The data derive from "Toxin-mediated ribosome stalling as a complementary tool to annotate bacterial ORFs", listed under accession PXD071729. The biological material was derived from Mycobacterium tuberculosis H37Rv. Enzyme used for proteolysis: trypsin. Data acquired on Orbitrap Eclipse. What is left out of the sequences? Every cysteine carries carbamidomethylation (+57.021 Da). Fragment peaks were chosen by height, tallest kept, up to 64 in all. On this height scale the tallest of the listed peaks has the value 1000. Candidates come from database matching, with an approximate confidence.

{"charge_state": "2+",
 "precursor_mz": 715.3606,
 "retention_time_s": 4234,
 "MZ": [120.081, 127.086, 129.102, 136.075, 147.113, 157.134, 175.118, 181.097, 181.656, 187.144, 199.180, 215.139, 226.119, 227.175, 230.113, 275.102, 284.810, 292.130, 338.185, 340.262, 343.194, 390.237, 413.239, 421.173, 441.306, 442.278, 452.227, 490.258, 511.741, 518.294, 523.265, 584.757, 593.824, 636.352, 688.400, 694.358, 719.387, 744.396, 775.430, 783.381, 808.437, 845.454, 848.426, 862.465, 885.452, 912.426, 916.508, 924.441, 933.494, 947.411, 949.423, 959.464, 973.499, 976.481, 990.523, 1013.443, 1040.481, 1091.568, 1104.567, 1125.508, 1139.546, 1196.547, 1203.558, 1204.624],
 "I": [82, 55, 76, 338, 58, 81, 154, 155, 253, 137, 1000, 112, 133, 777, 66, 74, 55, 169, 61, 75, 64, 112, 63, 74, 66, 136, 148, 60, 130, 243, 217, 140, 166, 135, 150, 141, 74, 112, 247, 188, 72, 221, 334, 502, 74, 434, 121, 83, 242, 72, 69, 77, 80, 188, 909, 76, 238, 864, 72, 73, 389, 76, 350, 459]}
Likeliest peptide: LIYQEM[+15.9949]LANYR (confident, 99%)
Formula: C64H100N16O19S | Precursor error: -0.3 ppm | Explained intensity: 44% | Bonds covered: 9 of 10 | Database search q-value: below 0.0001 | From protein: Uncharacterized protein Rv1836c (Rv1836c, P9WLQ9) | Protein positions: 581-591 | Organism: Mycobacterium tuberculosis | Order taken from the database: none
Peaks accounted for:
ion	m/z
a(2)	199.180
b(2)	227.175
y(7)	912.426
y(9)-CH4SO	1139.546
y(9)	1203.558
Y immonium	136.075
y(7)-CH4SO	848.426
b(4)	518.294
y(8)	1040.481
y(4)	523.265
y(6)	783.381
y(8)-CH4SO	976.481
y(1)	175.118
y(3)	452.227
y(5)	636.352
y(8)-H2O(2+)	511.741
b(3)	390.237
y(6)-CH4SO	719.387
internal YQE	421.173
y(2)	338.185